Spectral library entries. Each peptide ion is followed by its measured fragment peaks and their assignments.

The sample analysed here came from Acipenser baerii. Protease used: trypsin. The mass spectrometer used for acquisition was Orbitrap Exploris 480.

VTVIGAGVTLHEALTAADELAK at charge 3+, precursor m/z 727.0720
110.071 7 imm H
120.081 11
133.060 6
136.075 15
147.110 15 y1
173.128 37 a2
185.164 19 int VI-CO
201.123 37 b2
213.160 7 int VI
218.149 13 y2
242.150 7 int IGA
257.196 8
282.183 53 b3-H2O
300.192 6 b3
331.235 6 y3
385.270 5
460.275 9 y4
547.327 38
575.302 6 y5
636.341 6
646.344 7 y6
717.380 8 y7
765.393 8
818.426 11 y8
836.437 7
931.513 14 y9
949.508 8
1002.552 20 y10
1131.589 26 y11
1268.651 60 y12
1381.737 9 y13
1482.779 9 y14
1482.793 14
1524.630 19
1549.817 6
1637.863 17
1709.907 15 y17
1766.929 100 y18
1880.011 62 y19
1979.089 23 y20
P(correct): 99%

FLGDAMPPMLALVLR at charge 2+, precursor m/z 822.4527
104.052 1 imm M
120.080 9 imm F
175.114 2
233.165 11 a2
244.093 4 int GDA
261.159 5 b2
271.179 2 y2-NH3
286.141 2 int LGD
299.162 3
312.155 1
318.165 2
350.153 2
357.166 3
387.228 2
391.161 2
433.210 4 b4
459.219 4
471.224 3
476.249 4
488.218 2
510.271 1 int PPMLA
542.262 3
559.287 4
571.392 2 y5
623.360 2 int PPMLAL
635.286 1 b6
684.474 2 y6
722.425 2
912.570 14 y8
992.599 4 y9-NH3
1009.622 100 y9
1009.625 21
1140.661 14 y10
1211.701 9 y11
1326.722 3 y12
1383.747 16 y13
P(correct): 99%